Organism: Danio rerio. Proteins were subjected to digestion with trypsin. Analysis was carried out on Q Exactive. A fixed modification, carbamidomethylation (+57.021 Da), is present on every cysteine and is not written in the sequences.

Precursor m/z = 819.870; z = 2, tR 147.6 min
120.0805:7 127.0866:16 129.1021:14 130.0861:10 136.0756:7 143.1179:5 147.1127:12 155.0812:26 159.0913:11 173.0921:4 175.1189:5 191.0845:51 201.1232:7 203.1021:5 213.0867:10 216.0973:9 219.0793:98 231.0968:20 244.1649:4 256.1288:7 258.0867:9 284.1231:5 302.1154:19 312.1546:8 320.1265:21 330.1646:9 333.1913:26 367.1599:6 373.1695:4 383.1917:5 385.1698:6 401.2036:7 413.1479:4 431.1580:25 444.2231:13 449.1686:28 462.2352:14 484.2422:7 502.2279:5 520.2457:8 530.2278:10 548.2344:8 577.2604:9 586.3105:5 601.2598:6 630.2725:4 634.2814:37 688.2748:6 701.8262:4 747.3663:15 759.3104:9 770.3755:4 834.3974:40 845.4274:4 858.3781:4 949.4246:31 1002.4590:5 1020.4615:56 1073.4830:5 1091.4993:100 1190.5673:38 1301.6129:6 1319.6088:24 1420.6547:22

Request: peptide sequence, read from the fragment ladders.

Precursor (2+) at m/z 819.870: neutral mass 1637.725 Da.

y series | from C-terminus | start H2O + H+ (19.018):
y1 147.1127: +128.0949 = K
y2 333.1913: +186.0786 = W
y3 462.2352: +129.0439 = E
y4 577.2604: +115.0252 = D
y5 634.2814: +57.0210 = G
y6 747.3663: +113.0849 = L/I
y7 834.3974: +87.0311 = S
y8 949.4246: +115.0272 = D
y9 1020.4615: +71.0369 = A
y10 1091.4993: +71.0378 = A
y11 1190.5673: +99.0680 = V
y12 1319.6088: +129.0415 = E
y13 1420.6547: +101.0459 = T
From the last y ion up to MH+: 218.08 = a gap that may be A + M(+15.99), or M + S (this step gives no order)

With a proton (1.007) as the starting point, the b ladder from the N-terminus reads:
b2 219.0793: +218.0720 = a gap that may be A + M(+15.99), or M + S (this step gives no order)
b3 320.1265: +101.0472 = T
b4 449.1686: +129.0421 = E
b5 548.2344: +99.0658 = V

From these steps alone: [gap 218.0720]TEVAADSLGDEWK. Each L may be isoleucine.

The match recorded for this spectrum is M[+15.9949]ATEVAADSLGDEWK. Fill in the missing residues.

218.0720 = M[+15.9949]A (calculated 218.073)
The peptide's calculated mass is 1637.724 Da.

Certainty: very high, 99%
Explained peaks: [(1091.4993, "y10"), (219.0793, "b2"), (1020.4615, "y9"), (191.0845, "a2"), (834.3974, "y7"), (1190.5673, "y11"), (634.2814, "y5"), (949.4246, "y8"), (449.1686, "b4"), (333.1913, "y2"), (155.0812, "b2-64"), (431.1580, "b4-18"), (1319.6088, "y12"), (1420.6547, "y13"), (320.1265, "b3"), (231.0968, "internal-TE"), (302.1154, "b3-18"), (747.3663, "y6"), (462.2352, "y3"), (129.1021, "y1-18"), (444.2231, "y3-18"), (147.1127, "y1"), (159.0913, "imm. W"), (213.0867, "internal-TE-18"), (130.0861, "y1-17"), (530.2278, "b5-18"), (577.2604, "y4"), (330.1646, "internal-TEV"), (312.1546, "internal-TEV-18"), (520.2457, "a5"), (548.2344, "b5"), (484.2422, "b5-64"), (256.1288, "b3-64"), (401.2036, "internal-ATEV"), (201.1232, "internal-SL"), (601.2598, "b6-18"), (385.1698, "b4-64"), (203.1021, "internal-TE-28"), (1073.4830, "y10-18"), (1002.4590, "y9-18"), (701.8262, "y13-18^2"), (373.1695, "internal-DSLG"), (173.0921, "internal-AT")]